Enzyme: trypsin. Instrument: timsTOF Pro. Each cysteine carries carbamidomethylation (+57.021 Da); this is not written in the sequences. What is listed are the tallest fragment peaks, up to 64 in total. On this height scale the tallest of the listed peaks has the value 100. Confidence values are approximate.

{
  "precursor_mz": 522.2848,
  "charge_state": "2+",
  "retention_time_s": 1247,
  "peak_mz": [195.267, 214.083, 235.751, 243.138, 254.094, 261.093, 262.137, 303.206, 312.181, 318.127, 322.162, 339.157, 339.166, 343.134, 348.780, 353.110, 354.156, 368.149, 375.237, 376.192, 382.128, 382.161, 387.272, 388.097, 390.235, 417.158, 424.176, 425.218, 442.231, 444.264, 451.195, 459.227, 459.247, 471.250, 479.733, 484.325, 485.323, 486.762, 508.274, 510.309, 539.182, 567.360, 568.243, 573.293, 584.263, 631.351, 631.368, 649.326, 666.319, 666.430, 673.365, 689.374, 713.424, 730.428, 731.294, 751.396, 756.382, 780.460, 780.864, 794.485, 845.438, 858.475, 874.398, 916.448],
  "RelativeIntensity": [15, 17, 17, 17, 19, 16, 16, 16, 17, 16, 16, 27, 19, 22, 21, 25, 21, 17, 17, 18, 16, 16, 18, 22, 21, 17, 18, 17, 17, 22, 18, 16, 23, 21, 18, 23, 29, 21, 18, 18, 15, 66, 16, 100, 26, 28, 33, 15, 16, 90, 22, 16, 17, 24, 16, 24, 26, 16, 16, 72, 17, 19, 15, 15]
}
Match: GQQVM[Oxidation]PVLR (90%)
Calculated mass: 1042.5594 Da
Explained intensity: 25%
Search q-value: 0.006
Neutral mass: 1042.555 Da
Residues whose order the peaks leave open: G1-Q2, L8-R9
Peaks accounted for: 387.27 [y3]; 484.33 [y4]; 567.36 [y5-CH4SO]; 631.37 [y5]; 666.43 [y6-CH4SO]; 730.43 [y6]; 756.38 [b7]; 794.49 [y7-CH4SO]; 858.48 [y7]